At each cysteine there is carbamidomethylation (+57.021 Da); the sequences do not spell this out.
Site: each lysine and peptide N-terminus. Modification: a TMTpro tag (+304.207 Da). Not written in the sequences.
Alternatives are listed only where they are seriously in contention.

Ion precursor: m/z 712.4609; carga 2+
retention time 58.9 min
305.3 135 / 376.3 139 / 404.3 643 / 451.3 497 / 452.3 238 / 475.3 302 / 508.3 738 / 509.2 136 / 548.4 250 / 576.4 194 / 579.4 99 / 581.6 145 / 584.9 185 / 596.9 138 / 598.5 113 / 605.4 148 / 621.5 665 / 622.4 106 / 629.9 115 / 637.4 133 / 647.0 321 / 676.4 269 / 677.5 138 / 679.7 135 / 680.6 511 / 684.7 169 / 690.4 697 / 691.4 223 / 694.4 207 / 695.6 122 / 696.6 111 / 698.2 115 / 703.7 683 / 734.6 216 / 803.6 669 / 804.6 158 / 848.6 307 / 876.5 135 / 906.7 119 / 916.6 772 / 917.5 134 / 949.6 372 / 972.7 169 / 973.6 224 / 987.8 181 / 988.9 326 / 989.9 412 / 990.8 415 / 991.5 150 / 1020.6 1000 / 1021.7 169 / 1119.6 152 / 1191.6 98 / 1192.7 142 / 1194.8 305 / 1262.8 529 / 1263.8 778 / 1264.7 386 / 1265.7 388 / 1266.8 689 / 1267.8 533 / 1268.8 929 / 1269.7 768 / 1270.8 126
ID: VATNILGK
ID confidence: firm
PTMs: only the fixed ones
Elemental formula: C52[13C]14H116N12[15N]4O17
Precursor mass error: +1.2 ppm
Explained intensity: 45%
Bonds covered: 7 of 7
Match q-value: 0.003
Organism: Homo sapiens
Measured neutral mass: 1422.907 Da
Peak identities:
305.3 135 = ? / 376.3 139 = a1+ / 404.3 643 = b1+ / 451.3 497 = y1+ / 452.3 238 = ? / 475.3 302 = b2+ / 508.3 738 = y2+ / 509.2 136 = y2+ isotope / 548.4 250 = a3+ / 576.4 194 = b3+ / 579.4 99 = ? / 581.6 145 = ? / 584.9 185 = ? / 596.9 138 = ? / 598.5 113 = ? / 605.4 148 = ? / 621.5 665 = y3+ / 622.4 106 = y3+ isotope / 629.9 115 = ? / 637.4 133 = ? / 647.0 321 = ? / 676.4 269 = ? / 677.5 138 = ? / 679.7 135 = ? / 680.6 511 = ? / 684.7 169 = ? / 690.4 697 = b4+ / 691.4 223 = b4+ isotope / 694.4 207 = ? / 695.6 122 = ? / 696.6 111 = ? / 698.2 115 = ? / 703.7 683 = p-H2O++ / 734.6 216 = y4+ / 803.6 669 = b5+ / 804.6 158 = b5+ isotope / 848.6 307 = y5+ / 876.5 135 = ? / 906.7 119 = ? / 916.6 772 = b6+ / 917.5 134 = b6+ isotope / 949.6 372 = y6+ / 972.7 169 = ? / 973.6 224 = b7+ / 987.8 181 = ? / 988.9 326 = ? / 989.9 412 = ? / 990.8 415 = ? / 991.5 150 = ? / 1020.6 1000 = y7+ / 1021.7 169 = y7+ isotope / 1119.6 152 = ? / 1191.6 98 = ? / 1192.7 142 = ? / 1194.8 305 = ? / 1262.8 529 = ? / 1263.8 778 = ? / 1264.7 386 = ? / 1265.7 388 = ? / 1266.8 689 = ? / 1267.8 533 = ? / 1268.8 929 = ? / 1269.7 768 = ? / 1270.8 126 = ?

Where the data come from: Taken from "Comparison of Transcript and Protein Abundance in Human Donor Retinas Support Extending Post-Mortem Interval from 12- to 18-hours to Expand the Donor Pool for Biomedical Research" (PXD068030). Origin (species): Homo sapiens. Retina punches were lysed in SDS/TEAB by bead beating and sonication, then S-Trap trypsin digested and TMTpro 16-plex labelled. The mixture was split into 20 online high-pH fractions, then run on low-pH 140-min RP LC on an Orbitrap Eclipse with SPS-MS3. Sample conditions: material: retina (macular punch inferior to fovea); mixed in multiplex: post-mortem interval 12 h and 18 h, 7 donors; fraction: high pH fraction 34% acetonitrile. Digested with trypsin. The instrument in this experiment was Orbitrap Eclipse; ions were fragmented by CID. Fragments were measured at unit resolution, so match them within 0.5 m/z.